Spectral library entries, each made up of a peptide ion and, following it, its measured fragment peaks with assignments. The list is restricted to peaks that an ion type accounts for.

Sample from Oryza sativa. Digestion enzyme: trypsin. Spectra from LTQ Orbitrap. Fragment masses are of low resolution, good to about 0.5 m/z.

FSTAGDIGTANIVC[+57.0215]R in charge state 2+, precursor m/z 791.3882
    335.17 = 93 <y2>
    434.20 = 194 <y3>
    547.35 = 63 <y4>
    579.22 = 90 <b6>
    661.32 = 221 <y5>
    662.26 = 29 <y5 isotope>
    665.35 = 201 <y13-18^2>
    674.09 = 289 <b7-18 or y13^2>
    692.11 = 207 <b7>
    731.19 = 39 <b8-18>
    732.40 = 184 <y6>
    749.29 = 101 <b8>
    782.52 = 70 <p-18^2>
    833.47 = 138 <y7>
    850.24 = 32 <b9>
    872.39 = 104 <y8-18>
    890.31 = 999 <y8>
    891.31 = 44 <y8 isotope>
    903.28 = 145 <b10-18>
    921.42 = 33 <b10>
    1003.35 = 332 <y9>
    1017.43 = 38 <b11-18>
    1118.59 = 80 <y10>
    1148.28 = 151 <b12>
    1175.47 = 189 <y11>
    1228.63 = 35 <y12-18>
    1247.42 = 85 <b13>
    1407.42 = 28 <b14>
Certainty: near certain, 99%

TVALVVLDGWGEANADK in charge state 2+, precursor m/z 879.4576
    447.24 = 300 <y4>
    518.19 = 151 <y5>
    565.20 = 395 <b6-18>
    583.31 = 174 <b6>
    647.29 = 383 <y6>
    678.33 = 302 <b7-18>
    704.30 = 951 <y7>
    705.31 = 127 <y7 isotope>
    811.24 = 275 <b8>
    947.25 = 890 <y9>
    1045.28 = 148 <y10-17>
    1062.32 = 999 <y10>
    1063.27 = 184 <y10 isotope>
    1175.35 = 186 <y11>
    1274.55 = 326 <y12>
    1496.69 = 204 <b15>
Certainty: near certain, 99%